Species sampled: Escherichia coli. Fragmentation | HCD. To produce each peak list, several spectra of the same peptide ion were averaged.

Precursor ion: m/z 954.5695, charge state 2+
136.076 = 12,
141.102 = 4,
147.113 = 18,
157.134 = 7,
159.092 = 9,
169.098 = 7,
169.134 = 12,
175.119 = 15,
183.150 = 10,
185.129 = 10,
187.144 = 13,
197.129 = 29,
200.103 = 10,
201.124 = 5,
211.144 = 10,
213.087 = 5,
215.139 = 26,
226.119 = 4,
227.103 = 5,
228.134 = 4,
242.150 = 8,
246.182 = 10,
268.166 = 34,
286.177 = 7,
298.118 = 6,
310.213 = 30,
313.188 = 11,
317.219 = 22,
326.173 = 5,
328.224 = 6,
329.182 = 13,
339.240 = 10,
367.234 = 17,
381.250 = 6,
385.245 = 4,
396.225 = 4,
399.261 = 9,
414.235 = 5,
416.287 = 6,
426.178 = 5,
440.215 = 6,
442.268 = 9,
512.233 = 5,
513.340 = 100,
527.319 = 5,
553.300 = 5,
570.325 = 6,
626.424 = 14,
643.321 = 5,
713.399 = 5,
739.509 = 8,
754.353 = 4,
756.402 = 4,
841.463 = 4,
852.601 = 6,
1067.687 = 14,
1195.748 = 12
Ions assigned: 147.113 = y(1), 157.134 = internal LA-CO, 159.092 = immonium W, 183.150 = internal IP-CO, 185.129 = internal LA, 187.144 = a(2), 197.129 = b(2)-H2O, 200.103 = internal AQ, 211.144 = internal IP, 215.139 = b(2), 242.150 = internal QL, 246.182 = y(2), 268.166 = internal PVA, 286.177 = internal TLA, 310.213 = b(3)-H2O, 313.188 = internal LAQ, 317.219 = y(3), 328.224 = b(3), 329.182 = internal SQL, 367.234 = internal PVAV, 381.250 = b(4)-H2O, 399.261 = b(4), 414.235 = internal TLAQ, 416.287 = y(4), 442.268 = internal SQLL, 513.340 = y(5), 527.319 = b(5), 626.424 = y(6), 713.399 = b(6), 739.509 = y(7), 841.463 = b(7), 1067.687 = y(10), 1195.748 = y(11)
Proposed peptide: LTLAQWQSQLLIPVAVK (confidence 0.99)
Modifications: none; Molecular formula: C90H150N22O23; Theoretical neutral mass: 1907.1244 Da; Share of listed intensity explained: 77%; Bond coverage: 13 of 16; Protein: Tat proofreading chaperone DmsD (dmsD, P69853); Residues: 184-200; Order not fixed by the main ion series: L1-T2, S8-L10